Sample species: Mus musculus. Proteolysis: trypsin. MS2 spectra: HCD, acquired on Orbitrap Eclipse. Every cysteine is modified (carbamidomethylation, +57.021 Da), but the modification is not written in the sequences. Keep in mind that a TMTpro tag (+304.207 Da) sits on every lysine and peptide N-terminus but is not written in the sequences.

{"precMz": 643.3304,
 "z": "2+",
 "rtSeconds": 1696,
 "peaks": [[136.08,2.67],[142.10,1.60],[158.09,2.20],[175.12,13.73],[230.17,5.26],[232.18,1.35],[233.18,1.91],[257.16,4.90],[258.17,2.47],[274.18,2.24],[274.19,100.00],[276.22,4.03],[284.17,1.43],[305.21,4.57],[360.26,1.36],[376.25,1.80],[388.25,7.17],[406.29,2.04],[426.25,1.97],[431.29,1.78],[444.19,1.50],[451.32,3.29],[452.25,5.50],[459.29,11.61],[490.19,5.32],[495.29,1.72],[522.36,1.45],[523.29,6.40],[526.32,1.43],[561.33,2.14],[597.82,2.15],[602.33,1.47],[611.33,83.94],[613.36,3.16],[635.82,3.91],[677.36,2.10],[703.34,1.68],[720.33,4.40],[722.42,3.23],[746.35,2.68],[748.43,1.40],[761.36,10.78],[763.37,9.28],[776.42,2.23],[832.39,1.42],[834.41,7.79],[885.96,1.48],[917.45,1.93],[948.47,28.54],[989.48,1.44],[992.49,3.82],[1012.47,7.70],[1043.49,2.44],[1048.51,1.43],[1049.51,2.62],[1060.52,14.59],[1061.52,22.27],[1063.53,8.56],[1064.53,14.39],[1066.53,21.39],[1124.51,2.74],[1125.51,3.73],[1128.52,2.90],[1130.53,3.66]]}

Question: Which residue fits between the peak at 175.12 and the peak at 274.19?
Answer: It works out to 99.07, which fits valine (V) (residue mass 99.07).

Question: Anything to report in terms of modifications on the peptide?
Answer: Yes. Reportable: oxidation on M1.

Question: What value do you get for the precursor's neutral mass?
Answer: From (m/z − 1.00728) × 2 we get 1284.646 Da.

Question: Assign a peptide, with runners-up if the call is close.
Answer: M[+15.9949]APGYGDVR
Assignment confidence: very strong

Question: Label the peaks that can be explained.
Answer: 175.12 y1 | 274.19 y2 | 763.37 y7 | 834.41 y8 | 452.25 b1 | 523.29 b2 | 677.36 b4 | 1012.47 b7 | 158.09 y1-17 | 257.16 y2-17 | 746.35 y7-17 | 459.29 b2-64 | 602.33 b3-18 | 613.36 b4-64 | 776.42 b5-64 | 948.47 b7-64 | 495.29 a2 | 611.33 prec-64(2+) | 490.19 PGYGD internal | 136.08 Y immonium | 305.21 intact tag

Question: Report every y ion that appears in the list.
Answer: y1, y2, y7 and y8.